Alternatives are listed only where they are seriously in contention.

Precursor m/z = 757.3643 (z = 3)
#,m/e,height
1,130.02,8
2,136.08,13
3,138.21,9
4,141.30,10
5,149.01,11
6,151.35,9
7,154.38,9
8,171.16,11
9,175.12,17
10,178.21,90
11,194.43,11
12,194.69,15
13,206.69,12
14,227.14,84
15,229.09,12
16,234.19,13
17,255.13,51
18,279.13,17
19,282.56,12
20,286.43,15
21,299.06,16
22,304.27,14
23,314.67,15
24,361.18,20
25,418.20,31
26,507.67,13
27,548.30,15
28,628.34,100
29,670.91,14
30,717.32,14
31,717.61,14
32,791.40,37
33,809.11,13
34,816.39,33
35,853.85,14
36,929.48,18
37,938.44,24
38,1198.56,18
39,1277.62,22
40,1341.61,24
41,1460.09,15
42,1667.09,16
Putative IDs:
1) (+26.02)-DLYANNVLSGGTTM(+15.99)YPGIADR (confidence 85%)
Modifications: an acetaldehyde adduct on the N-terminus and oxidation on M14
Share of listed intensity explained: 55%
Backbone bonds with an ion: 10 of 20
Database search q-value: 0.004
Fragment ions: immonium Y (136.08), y1 (175.12), a2 (227.14), NN internal (229.09), b2 (255.13), y6++ (314.67), y3 (361.18), b3 (418.20), y6 (628.34), b6 (717.32), y7 (791.40), b7 (816.39), b8 (929.48), y8 (938.44), y13-CH4SO (1277.62), y13 (1341.61)

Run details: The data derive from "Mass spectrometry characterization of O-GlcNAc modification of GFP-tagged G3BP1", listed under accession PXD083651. Species listed for the study: Homo sapiens and Rattus norvegicus. The sample: strain: H9c2; material: cardiomyoblast cells, GFP-Trap eluate gel band; genotype: overexpression of human EGFP-G3BP1 (adenovirus); dose: MOI 50; time: 24 h after transduction; medium: DMEM with 10% fetal bovine serum; extract: GFP-Trap pull-down, in-gel trypsin digest; fraction: gel bands a-b (~79 kDa doublet). The proteins had been digested by trypsin. The measurements used Orbitrap Fusion Lumos as the mass spectrometer and HCD for fragmentation.